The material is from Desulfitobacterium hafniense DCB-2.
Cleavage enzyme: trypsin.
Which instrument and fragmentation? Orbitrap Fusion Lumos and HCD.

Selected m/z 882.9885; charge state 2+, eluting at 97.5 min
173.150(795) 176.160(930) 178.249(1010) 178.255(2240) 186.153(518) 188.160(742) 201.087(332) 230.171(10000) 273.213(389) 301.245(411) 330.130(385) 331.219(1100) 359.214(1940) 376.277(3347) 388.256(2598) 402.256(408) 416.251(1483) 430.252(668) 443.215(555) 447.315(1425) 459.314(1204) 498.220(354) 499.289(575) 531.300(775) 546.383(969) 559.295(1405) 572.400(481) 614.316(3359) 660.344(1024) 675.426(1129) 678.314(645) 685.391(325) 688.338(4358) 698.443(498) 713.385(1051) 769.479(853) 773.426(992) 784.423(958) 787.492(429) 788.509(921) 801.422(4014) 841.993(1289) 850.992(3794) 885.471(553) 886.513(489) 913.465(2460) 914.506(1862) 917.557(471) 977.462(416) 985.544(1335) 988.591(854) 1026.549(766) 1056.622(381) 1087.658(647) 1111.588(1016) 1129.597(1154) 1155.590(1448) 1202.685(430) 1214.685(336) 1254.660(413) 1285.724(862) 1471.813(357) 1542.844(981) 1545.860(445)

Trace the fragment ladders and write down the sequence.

The precursor's neutral mass is 1763.962 Da, given m/z 882.9885 and charge 2+.

y ladder from the C-terminus, baseline water + proton = 19.018:
y1 376.277: +357.259 = K(+229.16)
y2 447.315: +71.038 = A
y3 546.383: +99.068 = V
y4 675.426: +129.043 = E
y5 788.509: +113.083 = L/I
y6 917.557: +129.048 = E
y7 988.591: +71.034 = A
y8 1087.658: +99.067 = V
y9 1202.685: +115.027 = D
Delta (MH+ - last y): 562.28 = possibly M(+15.99) + W, after taking off the terminal +229.16 (order not shown)

b ions in order from the N-terminus, measured from a proton (1.007):
b1 416.251: +415.244 = W with the terminal +229.16
b3 678.314: +262.063 = possibly D + M(+15.99), or M + M (order not shown)
b? 977.462: +299.148 = possibly L/I + W (order not shown)

Joining the ladders at b 416.251 and y 1202.685: 147.04 = M(+15.99)

For the matched peptide, (+229.16)-WM(+15.99)DVAEIEVAK(+229.16), the calculated mass is 1763.953 Da. Caveat: nothing in these steps tells L from I.

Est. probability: 0.99
Fragment assignments: 376.28 -> y1; 447.32 -> y2; 546.38 -> y3; 675.43 -> y4; 788.51 -> y5; 917.56 -> y6; 988.59 -> y7; 1087.66 -> y8; 1202.69 -> y9; 416.25 -> b1; 678.31 -> b3; 977.46 -> b6; 1285.72 -> y10-CH4SO; 499.29 -> b2-CH4SO; 614.32 -> b3-CH4SO; 713.39 -> b4-CH4SO; 784.42 -> b5-CH4SO; 913.47 -> b6-CH4SO; 1026.55 -> b7-CH4SO; 1155.59 -> b8-CH4SO; 1254.66 -> b9-CH4SO; 388.26 -> a1; 850.99 -> parent-CH4SO++; 230.17 -> cleaved tag